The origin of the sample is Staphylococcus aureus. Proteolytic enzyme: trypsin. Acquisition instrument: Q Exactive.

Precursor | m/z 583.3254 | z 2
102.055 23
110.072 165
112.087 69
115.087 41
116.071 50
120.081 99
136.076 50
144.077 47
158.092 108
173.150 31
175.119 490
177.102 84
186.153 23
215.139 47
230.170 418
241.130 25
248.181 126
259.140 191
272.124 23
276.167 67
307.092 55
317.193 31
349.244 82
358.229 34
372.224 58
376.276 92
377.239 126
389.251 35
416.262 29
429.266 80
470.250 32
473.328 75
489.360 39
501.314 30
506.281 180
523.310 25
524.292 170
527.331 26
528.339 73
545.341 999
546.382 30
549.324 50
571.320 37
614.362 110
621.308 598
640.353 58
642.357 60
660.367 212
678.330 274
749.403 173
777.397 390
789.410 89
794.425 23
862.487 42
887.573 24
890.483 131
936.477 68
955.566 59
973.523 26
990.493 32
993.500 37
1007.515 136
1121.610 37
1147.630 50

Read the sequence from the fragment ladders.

Precursor neutral mass is 1164.636 Da (m/z 583.3254, charge state 2+).

y ions read from the C-terminal end; the starting point is water plus a proton (19.018):
y1 175.119: +156.101 = R
y2 276.167: +101.048 = T
y3 389.251: +113.084 = L/I
y? 545.341: +156.090 = maybe R, or G + V; order not shown
y? 660.367: +115.026 = a gap consistent with D
y? 789.410: +129.043 = E
From the final y ion to the full peptide (MH+): 376.23 = F with the terminal +229.16

The b series is read from the N-terminus and starts from a proton (1.007):
b1 377.239: +376.232 = F with the terminal +229.16
b2 506.281: +129.042 = E
b3 621.308: +115.027 = a gap consistent with D
b4 678.330: +57.022 = G
b5 777.397: +99.067 = V
b6 890.483: +113.086 = L/I
How far from the last b ion to MH+ minus water? 257.15 = maybe R + T; order not shown

So far the sequence reads [TMT6plex]-FE[gap 115.027]GVLTR, with masses in place of the unread parts. Each L may be isoleucine.

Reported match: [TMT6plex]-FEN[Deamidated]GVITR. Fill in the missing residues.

115.027: N[Deamidated], 115.027 by calculation
Total: 1164.634 Da calculated, 1164.636 Da from the precursor.

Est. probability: 0.99
Fragment matches: 545.341: y5, 621.308: b3, 175.119: y1, 230.170: tag ion, 777.397: b5, 678.330: b4, 660.367: y6, 259.140: y2-NH3, 506.281: b2, 749.403: a5, 890.483: b6, 377.239: b1, 158.092: y1-NH3, 120.081: F immonium, 789.410: y7, 349.244: a1, 112.087: R-NH3 immonium, 276.167: y2, 642.357: y6-H2O, 372.224: y3-NH3, 215.139: internal-IT, 862.487: a6, 389.251: y3, 973.523: b7-H2O, 527.331: y5-H2O, 272.124: internal-N[Deamidated]GV, 102.055: E immonium